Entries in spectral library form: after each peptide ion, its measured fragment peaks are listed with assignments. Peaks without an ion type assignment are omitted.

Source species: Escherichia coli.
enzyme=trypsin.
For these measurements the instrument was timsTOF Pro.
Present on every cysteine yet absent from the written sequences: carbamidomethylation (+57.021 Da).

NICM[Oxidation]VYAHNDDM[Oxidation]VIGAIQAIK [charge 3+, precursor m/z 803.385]
(388.1599,88) = b_3+,
(459.2906,76) = y_4+,
(572.3721,60) = y_5+,
(606.2690,52) = a_5+,
(634.2619,84) = b_5+,
(643.4096,184) = y_6+,
(675.2635,67) = b_11++,
(700.4282,874) = y_7+,
(727.6743,113) = y_19+++,
(813.5136,561) = y_8+,
(887.9398,100) = y_16++,
(912.5773,190) = y_9+,
(1479.5330,72) = b_12-NH3+,
(1496.5511,265) = b_12+,
(1595.6107,103) = b_13+,
(1611.7958,143) = y_15+,
(1873.9366,174) = y_17+,
(1956.9739,83) = y_18-CH4SO+,
(2003.9518,58) = y_18-NH3+,
(2020.9636,294) = y_18+,
(2117.0012,338) = y_19-CH4SO+,
(2163.9756,292) = y_19-NH3+,
(2180.9990,1000) = y_19+
Confidence in the match: 99%